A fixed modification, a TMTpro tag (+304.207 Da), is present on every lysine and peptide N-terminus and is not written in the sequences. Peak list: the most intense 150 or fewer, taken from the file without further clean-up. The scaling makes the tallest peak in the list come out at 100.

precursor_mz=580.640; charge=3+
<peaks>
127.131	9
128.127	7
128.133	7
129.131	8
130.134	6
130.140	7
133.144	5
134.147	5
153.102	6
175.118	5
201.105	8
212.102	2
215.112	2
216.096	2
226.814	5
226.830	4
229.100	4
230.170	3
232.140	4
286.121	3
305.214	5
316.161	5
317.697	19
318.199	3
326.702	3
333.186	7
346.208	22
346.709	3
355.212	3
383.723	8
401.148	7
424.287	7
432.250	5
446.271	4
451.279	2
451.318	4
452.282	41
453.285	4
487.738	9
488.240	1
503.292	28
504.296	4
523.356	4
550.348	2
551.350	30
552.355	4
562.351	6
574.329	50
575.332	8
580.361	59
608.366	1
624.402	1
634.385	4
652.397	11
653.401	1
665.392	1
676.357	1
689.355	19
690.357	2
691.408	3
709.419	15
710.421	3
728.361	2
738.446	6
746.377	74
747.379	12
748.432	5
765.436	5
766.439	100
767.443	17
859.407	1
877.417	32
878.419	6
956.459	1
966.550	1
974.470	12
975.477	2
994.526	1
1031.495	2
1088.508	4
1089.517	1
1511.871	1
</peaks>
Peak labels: 175.118 [y1], 232.140 [y2], 333.186 [y3], 446.271 [y4], 503.292 [y5], 574.329 [y6], 689.355 [y7], 746.377 [y8], 877.417 [y9], 974.470 [y10], 487.738 [y10++], 1031.495 [y11], 1088.508 [y12], 452.282 [b1], 551.350 [b2], 652.397 [b3], 709.419 [b4], 766.439 [b5], 994.526 [b7], 215.112 [y2-NH3], 316.161 [y3-NH3], 728.361 [y8-H2O], 859.407 [y9-H2O], 956.459 [y10-H2O], 634.385 [b3-H2O], 691.408 [b4-H2O], 748.432 [b5-H2O], 424.287 [a1], 523.356 [a2], 624.402 [a3], 738.446 [a5], 201.105 [int(PM-CO)], 212.102 [int(GGP)], 216.096 [int(TGG)], 229.100 [int(PM)], 286.121 [int(GPM)], 401.148 [int(PMGD)], 305.214 [intact tag], 127.131 [tag reporter], 128.127 [tag reporter], 128.133 [tag reporter], 129.131 [tag reporter], 130.134 [tag reporter], 130.140 [tag reporter], 133.144 [tag reporter], 134.147 [tag reporter], 453.285 [b1 isotope], 488.240 [y10++ isotope], 504.296 [y5 isotope], 552.355 [b2 isotope], 575.332 [y6 isotope], 653.401 [b3 isotope], 690.357 [y7 isotope], 710.421 [b4 isotope], 747.379 [y8 isotope], 767.443 [b5 isotope], 878.419 [y9 isotope], 975.477 [y10 isotope], 1089.517 [y12 isotope]
ID: FVTGGPMGDAGLTGR
How sure: very strong
Competing matches: none in contention
Elemental formula: C69[13C]7H123N19[15N]2O23S; Calculated mass: 1738.8997 Da; Matched intensity: 79%; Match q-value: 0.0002; Source protein: S-adenosylmethionine synthase (metK, Q6MPK2); Protein positions: 231-245; Measured neutral mass: 1738.898 Da; Residues the ladder does not order: none

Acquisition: Sample source (organism): Bdellovibrio bacteriovorus HD100. Enzyme used for proteolysis: trypsin. Note that the instrument was Orbitrap Fusion Lumos.